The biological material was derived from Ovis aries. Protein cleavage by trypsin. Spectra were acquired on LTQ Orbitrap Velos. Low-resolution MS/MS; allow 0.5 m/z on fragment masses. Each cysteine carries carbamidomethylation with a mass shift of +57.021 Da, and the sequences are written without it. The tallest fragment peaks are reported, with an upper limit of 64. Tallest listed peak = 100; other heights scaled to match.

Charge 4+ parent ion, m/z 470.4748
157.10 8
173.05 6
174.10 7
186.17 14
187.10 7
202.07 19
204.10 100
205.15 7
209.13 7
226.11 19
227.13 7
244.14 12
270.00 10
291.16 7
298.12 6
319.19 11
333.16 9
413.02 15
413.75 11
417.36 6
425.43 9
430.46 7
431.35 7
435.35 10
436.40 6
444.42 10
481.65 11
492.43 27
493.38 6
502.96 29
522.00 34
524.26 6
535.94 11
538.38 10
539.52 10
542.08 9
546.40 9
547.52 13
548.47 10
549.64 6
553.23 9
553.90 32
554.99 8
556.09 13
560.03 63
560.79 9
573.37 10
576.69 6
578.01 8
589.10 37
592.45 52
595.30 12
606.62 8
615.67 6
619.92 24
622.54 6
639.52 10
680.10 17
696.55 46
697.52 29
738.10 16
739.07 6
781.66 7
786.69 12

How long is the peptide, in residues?
Peptide length = 16 residues.

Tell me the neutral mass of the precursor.
It is 1877.870 Da, since (m/z − 1.00728) × 4 gives that value.

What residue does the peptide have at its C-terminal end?
K (lysine).

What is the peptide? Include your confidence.
NSDGFFTHKLHEFDGK - near certain

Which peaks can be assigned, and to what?
204.10,y2
560.03,y14+++
589.10,y15+++
522.00,y13+++
202.07,b2
680.10,y11++
186.17,y2-H2O
556.09,y9++
595.30,y5
319.19,y3
606.62,y10++
174.10,a2
298.12,y5++

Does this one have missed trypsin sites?
1 left uncut: after K9.

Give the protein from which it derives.
Fibrinogen alpha chain (JEQ12_007053, A0A835ZZ97), residues 549 to 564; it is shared, with other genes numbering 1.

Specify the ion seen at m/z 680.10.
Ion: y11++. m/z: 680.10. Corresponds to the last 11 residues (FTHKLHEFDGK), charge 2+.